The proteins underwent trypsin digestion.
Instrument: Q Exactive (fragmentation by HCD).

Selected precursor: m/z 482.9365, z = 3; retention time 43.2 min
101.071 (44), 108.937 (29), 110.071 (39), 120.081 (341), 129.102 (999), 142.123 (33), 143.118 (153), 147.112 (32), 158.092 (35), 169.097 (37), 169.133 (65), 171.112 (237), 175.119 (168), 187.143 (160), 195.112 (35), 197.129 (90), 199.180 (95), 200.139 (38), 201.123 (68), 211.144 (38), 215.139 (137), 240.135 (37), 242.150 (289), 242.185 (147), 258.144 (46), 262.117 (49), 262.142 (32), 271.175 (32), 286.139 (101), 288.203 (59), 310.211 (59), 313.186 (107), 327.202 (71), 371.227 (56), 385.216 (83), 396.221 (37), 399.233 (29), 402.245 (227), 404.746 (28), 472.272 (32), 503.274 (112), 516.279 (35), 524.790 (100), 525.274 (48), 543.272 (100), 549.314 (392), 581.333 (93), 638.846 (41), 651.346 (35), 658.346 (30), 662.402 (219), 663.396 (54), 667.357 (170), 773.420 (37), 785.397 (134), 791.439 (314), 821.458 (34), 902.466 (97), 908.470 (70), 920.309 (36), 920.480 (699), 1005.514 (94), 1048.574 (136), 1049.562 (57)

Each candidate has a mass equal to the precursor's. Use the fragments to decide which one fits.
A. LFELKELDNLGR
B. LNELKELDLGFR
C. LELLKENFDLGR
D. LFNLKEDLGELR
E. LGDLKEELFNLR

E; LGDLKEELFNLR.

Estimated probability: 0.99
Ion assignments:
imm. F 120.08
a2 143.12
y1-NH3 158.09
b2 171.11
y1 175.12
int. LK 242.19
a3 258.14
int. FN 262.12
y2-NH3 271.18
b3 286.14
y2 288.20
int. LKE 371.23
y3-NH3 385.22
y6^2 396.22
y3 402.25
y8-NH3^2 516.28
y8^2 524.79
y4 549.31
y9^2 581.33
y10^2 638.85
y11-H2O^2 658.35
y5 662.40
y11^2 667.36
y6-H2O 773.42
b7 785.40
y6 791.44
y7-H2O 902.47
y7 920.48
y8 1048.57